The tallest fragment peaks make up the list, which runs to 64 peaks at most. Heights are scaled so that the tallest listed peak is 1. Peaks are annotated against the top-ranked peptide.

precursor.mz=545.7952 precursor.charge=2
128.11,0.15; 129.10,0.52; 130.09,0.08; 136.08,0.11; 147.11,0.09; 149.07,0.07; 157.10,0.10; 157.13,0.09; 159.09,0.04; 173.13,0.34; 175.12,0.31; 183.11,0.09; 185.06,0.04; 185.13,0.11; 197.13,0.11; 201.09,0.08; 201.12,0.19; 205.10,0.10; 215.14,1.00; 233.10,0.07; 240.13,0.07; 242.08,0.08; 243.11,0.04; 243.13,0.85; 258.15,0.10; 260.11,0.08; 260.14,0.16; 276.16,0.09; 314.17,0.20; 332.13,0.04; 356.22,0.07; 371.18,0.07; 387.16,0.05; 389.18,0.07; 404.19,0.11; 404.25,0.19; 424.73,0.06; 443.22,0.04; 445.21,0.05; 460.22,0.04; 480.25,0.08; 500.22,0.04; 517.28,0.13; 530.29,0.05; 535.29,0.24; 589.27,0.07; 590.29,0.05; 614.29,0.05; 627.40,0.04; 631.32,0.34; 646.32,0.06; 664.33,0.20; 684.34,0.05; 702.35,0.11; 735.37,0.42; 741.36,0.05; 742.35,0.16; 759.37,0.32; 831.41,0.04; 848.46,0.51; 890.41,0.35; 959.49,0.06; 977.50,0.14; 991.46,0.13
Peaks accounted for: y1 +K = 147.11, y2 +E = 276.16, y3 +K = 404.25, y4 +M = 535.29, y5 +E = 664.33, y6 +A = 735.37, y7 +L = 848.46, y7 2+ = 424.73, y8 +E = 977.50, b2 +LE = 243.13, b3 +L = 356.22, y1-H2O = 129.10, y1-NH3 = 130.09, y2-H2O = 258.15, y4-H2O = 517.28, y5-H2O = 646.32, y8-H2O = 959.49, y8-H2O 2+ = 480.25, a2 = 215.14, int(LA-CO) = 157.13, int(LA) = 185.13, int(AE) = 201.09, int(MK) = 260.14, int(ELA) = 314.17, int(AEM) = 332.13, int(EMK) = 389.18, int(ELAE) = 443.22, int(LAEM) = 445.21
Call: LELAEMKEK
How sure: 99%
Modifications: none | Precursor mass error: +1.7 ppm | Share of listed intensity explained: 58% | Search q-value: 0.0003 | Source protein: c-Myc-binding protein (MYCBP, Q99417) | Residues: 67-75 | Organism: Homo sapiens | Precursor neutral mass: 1089.576 Da | Stretches of unproven order: none
Apparently also in the isolation window: VTMQNLNDR/2 at m/z 545.77, with y1 = 175.12, b2 = 201.12, y3 = 404.19, b4 = 460.22, y5 = 631.32, y6 = 759.37, y7 = 890.41, y8 = 991.46

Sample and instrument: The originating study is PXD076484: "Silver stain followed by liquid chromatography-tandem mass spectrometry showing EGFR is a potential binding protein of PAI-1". The material is from Homo sapiens. The sample: strain: Panc-1; material: pancreatic ductal adenocarcinoma cells; treatment: pull-down with bait Flag-PAI-1; extract: anti-Flag immunoprecipitate. Protein digestion was performed with trypsin. Run on Q Exactive Plus, fragmented with HCD.